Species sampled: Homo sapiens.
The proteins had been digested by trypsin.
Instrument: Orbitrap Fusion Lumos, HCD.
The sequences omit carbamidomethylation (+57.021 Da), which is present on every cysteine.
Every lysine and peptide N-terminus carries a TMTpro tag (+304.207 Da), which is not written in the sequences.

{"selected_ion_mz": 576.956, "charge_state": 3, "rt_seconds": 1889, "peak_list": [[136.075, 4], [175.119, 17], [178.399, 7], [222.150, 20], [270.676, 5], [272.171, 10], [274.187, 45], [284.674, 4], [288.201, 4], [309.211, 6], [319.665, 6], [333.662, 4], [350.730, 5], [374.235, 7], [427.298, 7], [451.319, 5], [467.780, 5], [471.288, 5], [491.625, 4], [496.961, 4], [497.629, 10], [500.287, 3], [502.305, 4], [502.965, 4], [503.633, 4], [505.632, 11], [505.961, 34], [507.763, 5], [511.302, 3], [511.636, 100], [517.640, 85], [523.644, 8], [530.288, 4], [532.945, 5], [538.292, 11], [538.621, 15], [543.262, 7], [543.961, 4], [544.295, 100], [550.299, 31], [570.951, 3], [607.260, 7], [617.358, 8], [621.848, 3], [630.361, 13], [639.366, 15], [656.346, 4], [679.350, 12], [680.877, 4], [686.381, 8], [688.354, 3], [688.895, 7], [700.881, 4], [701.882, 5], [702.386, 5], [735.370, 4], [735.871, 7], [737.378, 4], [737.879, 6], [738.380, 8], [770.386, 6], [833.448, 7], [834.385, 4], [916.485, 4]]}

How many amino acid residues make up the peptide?
A total of 10 residues.

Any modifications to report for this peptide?
Yes. Modification(s): phosphorylation on T3 and phosphorylation on S5.

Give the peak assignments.
544.295 precursor-H3PO4 3+, 274.187 y2, 175.119 y1, 679.350 b8-H3PO4 2+, 686.381 y6-H3PO4, 617.358 y5, 833.448 y7-H3PO4, 309.211 b2 2+, 507.763 b5-H3PO4 2+, 350.730 b3-H3PO4 2+, 570.951 precursor-H2O 3+

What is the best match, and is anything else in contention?
1. RRT[Phospho]FS[Phospho]LTEVR: 95%

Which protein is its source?
Chromosome-associated kinesin KIF4A (KIF4A, O95239), residues 797 to 806.

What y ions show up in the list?
y1, y2 and y5.